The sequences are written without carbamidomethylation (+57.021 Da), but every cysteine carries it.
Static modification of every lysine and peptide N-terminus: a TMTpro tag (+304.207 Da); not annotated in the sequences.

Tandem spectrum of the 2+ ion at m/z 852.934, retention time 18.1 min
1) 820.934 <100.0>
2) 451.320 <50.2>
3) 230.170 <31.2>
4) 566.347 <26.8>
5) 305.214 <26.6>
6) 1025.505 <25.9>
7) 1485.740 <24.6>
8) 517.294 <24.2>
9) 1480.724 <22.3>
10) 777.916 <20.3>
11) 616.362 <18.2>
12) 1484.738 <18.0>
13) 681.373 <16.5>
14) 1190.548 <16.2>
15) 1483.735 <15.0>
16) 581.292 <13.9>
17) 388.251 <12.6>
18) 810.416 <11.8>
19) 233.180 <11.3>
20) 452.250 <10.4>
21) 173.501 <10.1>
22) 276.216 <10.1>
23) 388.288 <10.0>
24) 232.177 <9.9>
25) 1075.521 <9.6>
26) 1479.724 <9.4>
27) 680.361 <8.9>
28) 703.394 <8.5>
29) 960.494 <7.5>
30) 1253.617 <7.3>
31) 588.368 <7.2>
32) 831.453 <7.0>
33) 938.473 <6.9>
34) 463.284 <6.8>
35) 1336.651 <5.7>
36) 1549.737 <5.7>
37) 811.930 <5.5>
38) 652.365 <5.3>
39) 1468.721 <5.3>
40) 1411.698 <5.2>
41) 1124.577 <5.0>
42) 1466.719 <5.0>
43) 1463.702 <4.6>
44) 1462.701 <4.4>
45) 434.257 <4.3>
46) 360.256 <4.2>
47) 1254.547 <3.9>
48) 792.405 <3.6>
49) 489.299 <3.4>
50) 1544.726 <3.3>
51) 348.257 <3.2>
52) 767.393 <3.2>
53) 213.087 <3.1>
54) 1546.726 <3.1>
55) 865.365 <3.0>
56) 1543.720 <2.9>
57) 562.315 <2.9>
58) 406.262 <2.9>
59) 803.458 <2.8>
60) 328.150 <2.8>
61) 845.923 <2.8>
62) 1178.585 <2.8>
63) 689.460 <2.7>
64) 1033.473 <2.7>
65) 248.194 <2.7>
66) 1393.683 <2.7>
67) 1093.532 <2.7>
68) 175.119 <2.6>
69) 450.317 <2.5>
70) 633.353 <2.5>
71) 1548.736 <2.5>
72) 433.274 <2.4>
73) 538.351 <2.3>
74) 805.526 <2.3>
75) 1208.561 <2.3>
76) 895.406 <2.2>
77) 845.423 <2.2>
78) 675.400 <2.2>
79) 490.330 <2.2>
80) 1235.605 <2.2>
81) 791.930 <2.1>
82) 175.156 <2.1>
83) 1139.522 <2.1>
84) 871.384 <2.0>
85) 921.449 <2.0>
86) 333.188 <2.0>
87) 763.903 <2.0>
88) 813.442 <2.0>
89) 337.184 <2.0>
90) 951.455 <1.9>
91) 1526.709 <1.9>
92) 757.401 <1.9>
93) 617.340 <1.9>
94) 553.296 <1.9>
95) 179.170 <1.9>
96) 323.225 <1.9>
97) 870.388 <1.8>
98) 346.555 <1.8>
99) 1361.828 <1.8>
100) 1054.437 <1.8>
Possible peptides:
- M(ox)EVSQEDDK | secure, 99%
Chemical formula: C58[13C]14H119N13[15N]4O27S
Intensity explained: 53%
Bond coverage: 8 of 8
Protein's organism: Rattus norvegicus
Neutral mass: 1703.853 Da
Residues whose order the peaks leave open: none
Fragment assignments: 451.320: y(1) | 566.347: y(2) | 681.373: y(3) | 810.416: y(4) | 938.473: y(5) | 1025.505: y(6) | 1124.577: y(7) | 1253.617: y(8) | 452.250: b(1) | 581.292: b(2) | 680.361: b(3) | 767.393: b(4) | 1139.522: b(7) | 1254.547: b(8) | 792.405: y(4)-H2O | 921.449: y(5)-NH3 | 1235.605: y(8)-H2O | 517.294: b(2)-CH4SO | 616.362: b(3)-CH4SO | 703.394: b(4)-CH4SO | 831.453: b(5)-CH4SO | 960.494: b(6)-CH4SO | 1075.521: b(7)-CH4SO | 1190.548: b(8)-CH4SO | 553.296: a(2) | 652.365: a(3) | 820.934: precursor-CH4SO++ | 305.214: intact tag

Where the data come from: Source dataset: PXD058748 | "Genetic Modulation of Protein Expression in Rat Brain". The sample was sourced from Rattus norvegicus. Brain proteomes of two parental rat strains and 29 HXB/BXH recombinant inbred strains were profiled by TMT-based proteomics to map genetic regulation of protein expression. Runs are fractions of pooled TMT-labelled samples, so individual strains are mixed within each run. Sample details: material: whole brain. The proteins underwent trypsin digestion. Setup: Orbitrap Fusion, HCD.